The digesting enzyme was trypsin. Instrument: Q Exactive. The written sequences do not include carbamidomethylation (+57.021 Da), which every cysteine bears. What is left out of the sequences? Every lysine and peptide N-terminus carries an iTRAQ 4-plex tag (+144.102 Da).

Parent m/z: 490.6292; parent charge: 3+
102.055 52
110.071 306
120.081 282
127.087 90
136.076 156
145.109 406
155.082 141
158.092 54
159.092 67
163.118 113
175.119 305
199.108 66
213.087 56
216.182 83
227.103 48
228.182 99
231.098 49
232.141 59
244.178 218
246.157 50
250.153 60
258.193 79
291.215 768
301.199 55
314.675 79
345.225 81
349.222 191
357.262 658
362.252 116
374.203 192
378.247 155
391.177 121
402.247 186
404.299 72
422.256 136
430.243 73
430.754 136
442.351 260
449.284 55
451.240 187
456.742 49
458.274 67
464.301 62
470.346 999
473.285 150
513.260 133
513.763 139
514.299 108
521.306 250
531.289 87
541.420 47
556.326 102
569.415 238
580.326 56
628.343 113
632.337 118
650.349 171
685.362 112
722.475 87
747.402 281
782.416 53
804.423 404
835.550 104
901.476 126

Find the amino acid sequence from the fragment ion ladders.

The precursor ion (m/z 490.6292, charge 3+) has a neutral mass of 1468.866 Da.

y ladder, read from the C-terminal end, beginning with water plus a proton (19.018):
y? 521.306: +502.288 = a gap (residues unknown)
y? 650.349: +129.043 = E
y? 747.402: +97.053 = P
y? 804.423: +57.021 = G
y? 901.476: +97.053 = P
What remains between the final y ion and the whole peptide (MH+)? 568.40 = a gap (residues unknown)

b ladder (N-terminus first), start = proton (1.007):
b1 244.178: +243.171 = V with the terminal +144.10
b2 357.262: +113.084 = L/I
b3 470.346: +113.084 = L/I
b4 569.415: +99.069 = V

Reading, N- to C-terminus: VLLVPGPE{502.288} (unresolved stretches are given as masses). L is written for L/I.

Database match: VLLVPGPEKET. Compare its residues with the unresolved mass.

Gap 502.288 -> K[iTRAQ4plex]ET (502.287)
Calculated mass 1468.874 Da; observed 1468.866 Da.

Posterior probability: 0.99
Assigned peaks:
- y1-H2O, 102.055
- PG-CO internal, 127.087
- tag ion, 145.109
- PG internal, 155.082
- PE-CO internal, 199.108
- a1, 216.182
- PE internal, 227.103
- y2-H2O, 231.098
- b1, 244.178
- b2, 357.262
- y5++, 374.203
- EK internal, 402.247
- a3, 442.351
- y7++, 451.240
- b3, 470.346
- y3, 521.306
- EKE internal, 531.289
- a4, 541.420
- GPEK internal, 556.326
- b4, 569.415
- PEKE internal, 628.343
- y4-H2O, 632.337
- y4, 650.349
- y5, 747.402
- PGPEKE internal, 782.416
- y6, 804.423
- y7, 901.476